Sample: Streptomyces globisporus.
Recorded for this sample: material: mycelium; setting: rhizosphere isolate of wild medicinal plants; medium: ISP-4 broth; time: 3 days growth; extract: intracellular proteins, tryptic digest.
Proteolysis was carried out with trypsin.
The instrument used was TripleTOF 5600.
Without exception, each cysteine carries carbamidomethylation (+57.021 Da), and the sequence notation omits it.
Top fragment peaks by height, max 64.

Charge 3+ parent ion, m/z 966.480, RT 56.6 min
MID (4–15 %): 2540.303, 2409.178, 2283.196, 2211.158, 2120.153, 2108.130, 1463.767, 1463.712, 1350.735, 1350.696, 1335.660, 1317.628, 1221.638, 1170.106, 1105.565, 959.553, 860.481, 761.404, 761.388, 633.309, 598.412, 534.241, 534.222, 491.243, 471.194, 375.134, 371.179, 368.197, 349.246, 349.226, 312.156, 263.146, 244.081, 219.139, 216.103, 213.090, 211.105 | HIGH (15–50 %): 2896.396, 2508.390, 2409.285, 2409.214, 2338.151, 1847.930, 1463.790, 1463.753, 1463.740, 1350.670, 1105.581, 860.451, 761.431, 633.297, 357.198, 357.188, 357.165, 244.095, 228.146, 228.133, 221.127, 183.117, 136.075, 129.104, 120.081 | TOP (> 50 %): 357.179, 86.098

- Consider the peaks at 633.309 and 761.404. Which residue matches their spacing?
  Gap 128.095: lysine (K), residue mass 128.095.

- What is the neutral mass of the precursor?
  Mass (neutral) 2896.418 Da, computed as (m/z − 1.00728) × 3.

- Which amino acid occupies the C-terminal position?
  That is lysine (K).

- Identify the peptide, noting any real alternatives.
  {"INEMAETFLANTVIEDFVVKVEEEK": "99%"}

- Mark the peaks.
  - L/I immonium, 86.098
- F immonium, 120.081
- y1-H2O, 129.104
- b2-NH3, 211.105
- b2, 228.133
- b3, 357.179
- int NEM, 375.134
- b4-NH3, 471.194
- y4, 534.241
- y5, 633.309
- y6, 761.404
- y7, 860.481
- y8, 959.553
- y19(2+), 1105.581
- y20(2+), 1170.106
- y10, 1221.638
- b12-H2O, 1317.628
- y23(2+), 1335.660
- y11, 1350.670
- y12, 1463.767

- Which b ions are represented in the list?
  b2 and b3.

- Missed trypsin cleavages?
  It contains 1, located after K20.

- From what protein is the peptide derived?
  Phosphoribosylformylglycinamidine synthase subunit PurS (purS, A0A423UY96), residues 59 to 83.

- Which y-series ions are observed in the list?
  y4, y5, y6, y7, y8, y10, y11, y12, y19, y20 and y23.